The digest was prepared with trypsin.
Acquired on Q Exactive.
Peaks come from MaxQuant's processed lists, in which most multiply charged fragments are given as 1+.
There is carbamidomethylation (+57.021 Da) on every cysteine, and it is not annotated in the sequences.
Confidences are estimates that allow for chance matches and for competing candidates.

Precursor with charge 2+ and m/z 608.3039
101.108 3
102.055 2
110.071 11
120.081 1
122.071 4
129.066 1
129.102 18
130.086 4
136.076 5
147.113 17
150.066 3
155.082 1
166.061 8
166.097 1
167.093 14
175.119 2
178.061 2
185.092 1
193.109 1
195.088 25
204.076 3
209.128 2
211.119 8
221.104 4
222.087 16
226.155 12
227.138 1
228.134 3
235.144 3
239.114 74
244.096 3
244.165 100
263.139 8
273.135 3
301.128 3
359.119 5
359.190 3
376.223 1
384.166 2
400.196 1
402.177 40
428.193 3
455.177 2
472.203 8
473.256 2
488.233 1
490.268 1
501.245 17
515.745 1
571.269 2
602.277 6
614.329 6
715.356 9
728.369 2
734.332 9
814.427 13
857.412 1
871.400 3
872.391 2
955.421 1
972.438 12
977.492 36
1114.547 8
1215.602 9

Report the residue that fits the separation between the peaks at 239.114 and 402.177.
The gap equals 163.063 and corresponds to tyrosine (Y), which has a residue mass of 163.063.

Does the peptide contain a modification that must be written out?
No, none.

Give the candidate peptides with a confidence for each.
THYVINEDPK
How sure: 99%

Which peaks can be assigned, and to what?
imm(K): 101.11
imm(E): 102.06
imm(H): 110.07
y1-H2O: 129.10
y1-NH3: 130.09
imm(Y): 136.08
y1: 147.11
a2: 211.12
b2-H2O: 221.10
y2-H2O: 226.16
y2-NH3: 227.14
int IN: 228.13
int YV-CO: 235.14
b2: 239.11
y2: 244.17
int YV: 263.14
int HY-CO: 273.14
int HY: 301.13
int NED: 359.12
y3: 359.19
int YVI: 376.22
b3-H2O: 384.17
int HYV: 400.20
b3: 402.18
int INED: 472.20
y4: 488.23
int YVIN: 490.27
b4: 501.25
y5: 602.28
b5: 614.33
y6: 715.36
b6: 728.37
y7: 814.43
b7: 857.41
b8-NH3: 955.42
b8: 972.44
y8: 977.49
y9: 1114.55
precursor: 1215.60

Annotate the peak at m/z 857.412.
m/z 857.412: b7, the first 7 residues (THYVINE), charge 1+.

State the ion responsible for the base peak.
The ion observed at m/z 244.165 is y2. It represents the last 2 residues (PK), charge 1+.

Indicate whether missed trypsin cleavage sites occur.
The peptide contains none.